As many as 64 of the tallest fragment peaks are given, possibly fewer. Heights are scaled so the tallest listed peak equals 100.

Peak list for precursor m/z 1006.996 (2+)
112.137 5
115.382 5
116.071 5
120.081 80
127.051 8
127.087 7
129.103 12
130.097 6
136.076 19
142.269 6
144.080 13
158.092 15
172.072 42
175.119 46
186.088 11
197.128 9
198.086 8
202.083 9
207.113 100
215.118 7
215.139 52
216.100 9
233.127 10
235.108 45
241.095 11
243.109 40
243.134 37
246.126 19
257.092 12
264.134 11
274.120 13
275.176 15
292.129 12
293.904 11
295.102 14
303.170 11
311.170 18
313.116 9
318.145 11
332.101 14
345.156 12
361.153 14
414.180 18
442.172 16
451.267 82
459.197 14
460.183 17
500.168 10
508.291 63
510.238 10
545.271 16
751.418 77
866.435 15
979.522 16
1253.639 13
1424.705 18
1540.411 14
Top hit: SFGNALGNC[Carbamidomethyl]ILDK[Carbamidomethyl]DYLR 20%; or SFGNALGNC[Carbamidomethyl]ILDKD[Carbamidomethyl]YLR 15%
Localization is not certain.
Fragment ions (best match):
120.081: immonium F
136.076: immonium Y
158.092: y1-NH3
172.072: internal-GN
175.119: y1
186.088: internal-NA
207.113: a2
235.108: b2
243.109: internal-GNA
264.134: a3
274.120: b3-H2O
292.129: b3
332.101: internal-GNC[Carbamidomethyl]
451.267: y3
459.197: b5-H2O
460.183: b5-NH3
866.435: y6
979.522: y7

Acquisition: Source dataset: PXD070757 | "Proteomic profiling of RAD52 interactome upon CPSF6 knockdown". The biological material was derived from Homo sapiens. For digestion, trypsin was used. The mass spectrometer used was Q Exactive, with HCD as the fragmentation method.